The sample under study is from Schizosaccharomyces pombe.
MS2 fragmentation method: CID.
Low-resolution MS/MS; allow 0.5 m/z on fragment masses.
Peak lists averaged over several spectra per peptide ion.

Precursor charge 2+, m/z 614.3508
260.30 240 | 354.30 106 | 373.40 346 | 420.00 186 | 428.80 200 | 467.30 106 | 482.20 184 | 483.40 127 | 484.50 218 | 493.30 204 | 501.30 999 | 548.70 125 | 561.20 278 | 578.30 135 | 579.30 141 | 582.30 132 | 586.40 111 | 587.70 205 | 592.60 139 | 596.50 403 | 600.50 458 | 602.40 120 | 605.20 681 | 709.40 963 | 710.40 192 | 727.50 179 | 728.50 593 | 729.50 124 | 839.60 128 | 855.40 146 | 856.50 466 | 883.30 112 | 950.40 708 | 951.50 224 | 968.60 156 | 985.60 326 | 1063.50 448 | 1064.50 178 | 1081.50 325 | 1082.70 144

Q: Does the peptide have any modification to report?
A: No modification to report.

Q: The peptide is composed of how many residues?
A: 10 residues.

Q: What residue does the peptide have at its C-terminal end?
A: K, that is, lysine.

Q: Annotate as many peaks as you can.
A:
y2 +LK: 260.30
y3 +I: 373.40
y4 +Q: 501.30
y5 +V: 600.50
y6 +Q: 728.50
y7 +Q: 856.50
y7 2+: 428.80
y8 +E: 985.60
y8 2+: 493.30
b6: 727.50
b7 +Q: 855.40
b8 +I: 968.60
b9 +L: 1081.50
y7-NH3: 839.60
b3-H2O: 354.30
b4-H2O: 482.20
b6-H2O: 709.40
y8-H2O 2+ or y4-NH3: 484.50
precursor-H2O 2+: 605.20
y6 isotope: 729.50
b9 isotope: 1082.70

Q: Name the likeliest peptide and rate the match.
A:
* EIEQQVQILK 99%

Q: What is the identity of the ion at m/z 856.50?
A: The peak at m/z 856.50 is y7: the last 7 residues (QQVQILK), charge 1+.